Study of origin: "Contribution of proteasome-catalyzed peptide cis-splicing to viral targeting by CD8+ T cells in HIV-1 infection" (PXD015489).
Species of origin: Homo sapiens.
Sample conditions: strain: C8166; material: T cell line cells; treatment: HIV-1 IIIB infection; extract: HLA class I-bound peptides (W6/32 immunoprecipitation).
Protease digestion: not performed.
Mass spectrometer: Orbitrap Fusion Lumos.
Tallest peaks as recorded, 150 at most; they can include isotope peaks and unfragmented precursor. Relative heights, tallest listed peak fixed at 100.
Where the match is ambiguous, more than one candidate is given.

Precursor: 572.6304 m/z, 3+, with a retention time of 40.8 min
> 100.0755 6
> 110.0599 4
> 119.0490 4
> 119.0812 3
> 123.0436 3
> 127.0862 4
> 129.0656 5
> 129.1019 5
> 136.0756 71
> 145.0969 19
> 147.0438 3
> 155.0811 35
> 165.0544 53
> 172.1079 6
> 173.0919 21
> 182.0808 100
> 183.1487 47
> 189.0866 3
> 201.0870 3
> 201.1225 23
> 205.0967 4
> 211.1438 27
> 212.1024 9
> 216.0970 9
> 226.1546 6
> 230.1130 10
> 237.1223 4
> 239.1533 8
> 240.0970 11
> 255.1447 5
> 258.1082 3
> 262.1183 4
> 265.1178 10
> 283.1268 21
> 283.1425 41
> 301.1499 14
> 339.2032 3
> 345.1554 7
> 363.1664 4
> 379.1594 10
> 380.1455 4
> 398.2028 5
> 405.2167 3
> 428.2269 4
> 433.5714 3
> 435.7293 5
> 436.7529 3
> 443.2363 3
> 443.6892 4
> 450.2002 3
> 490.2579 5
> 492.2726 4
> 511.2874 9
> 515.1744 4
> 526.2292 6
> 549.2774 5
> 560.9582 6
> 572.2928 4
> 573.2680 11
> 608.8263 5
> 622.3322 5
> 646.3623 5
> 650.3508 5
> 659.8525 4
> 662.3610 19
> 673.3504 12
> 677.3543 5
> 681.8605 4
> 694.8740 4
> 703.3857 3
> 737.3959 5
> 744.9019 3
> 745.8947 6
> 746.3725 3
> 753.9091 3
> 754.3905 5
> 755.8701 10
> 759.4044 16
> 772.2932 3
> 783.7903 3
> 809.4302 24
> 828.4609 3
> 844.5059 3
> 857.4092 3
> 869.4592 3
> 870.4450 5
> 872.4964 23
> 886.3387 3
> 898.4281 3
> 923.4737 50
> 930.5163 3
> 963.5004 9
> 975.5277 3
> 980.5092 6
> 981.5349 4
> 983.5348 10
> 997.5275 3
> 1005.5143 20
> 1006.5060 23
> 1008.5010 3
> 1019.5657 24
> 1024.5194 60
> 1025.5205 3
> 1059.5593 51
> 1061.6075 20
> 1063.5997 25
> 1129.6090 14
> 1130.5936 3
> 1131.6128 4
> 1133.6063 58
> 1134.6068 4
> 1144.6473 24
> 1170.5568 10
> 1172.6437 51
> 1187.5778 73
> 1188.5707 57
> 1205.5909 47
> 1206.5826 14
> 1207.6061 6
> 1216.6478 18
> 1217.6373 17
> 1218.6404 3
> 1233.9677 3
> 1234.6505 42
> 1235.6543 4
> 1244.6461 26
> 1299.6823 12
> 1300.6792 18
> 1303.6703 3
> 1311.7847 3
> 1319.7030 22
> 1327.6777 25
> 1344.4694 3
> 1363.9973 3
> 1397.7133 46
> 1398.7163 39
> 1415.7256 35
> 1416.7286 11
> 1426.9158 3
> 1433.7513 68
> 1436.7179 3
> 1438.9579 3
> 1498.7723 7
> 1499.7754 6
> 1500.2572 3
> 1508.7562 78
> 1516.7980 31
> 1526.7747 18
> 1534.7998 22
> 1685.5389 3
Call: ATQPIPKGHEIFNTY
Estimated confidence: 99%
Close rivals: none
Mods: none
Molecular formula: C79H118N20O23
Monoisotopic mass: 1714.8679 Da
Intensity explained: 52%
Cleavages seen: 10 of 14
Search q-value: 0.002
Order not fixed by the main ion series: A1-T2, P6-H9
Peak annotations:
182.0808	y1 +Y
283.1268	y2 +T
1205.5909	y10
1415.7256	y12 +PI
173.0919	b2 +AT
301.1499	b3 +Q
398.2028	b4 +P
511.2874	b5 +I
930.5163	b9
1059.5593	b10 +E
1172.6437	b11 +I
1319.7030	b12 +F
1433.7513	b13 +N
1534.7998	b14 +T
265.1178	y2-18
379.1594	y3-18
380.1455	y3-17
526.2292	y4-18
1187.5778	y10-18
1300.6792	y11-18
1397.7133	y12-18
1526.7747	y13-17
155.0811	b2-18
283.1425	b3-18
1516.7980	b14-18
145.0969	a2
1144.6473	a11
183.1487	PI-28 internal
211.1438	PI internal
212.1024	TQ-18 internal
216.0970	NT internal
226.1546	PK internal
230.1130	TQ internal
262.1183	FN internal
339.2032	QPI internal
345.1554	FNT-18 internal
363.1664	FNT internal
549.2774	PKGHE internal
662.3610	PKGHEI internal
136.0756	imm Y
1188.5707	y10-18 isotope
1398.7163	y12-18 isotope
1416.7286	y12 isotope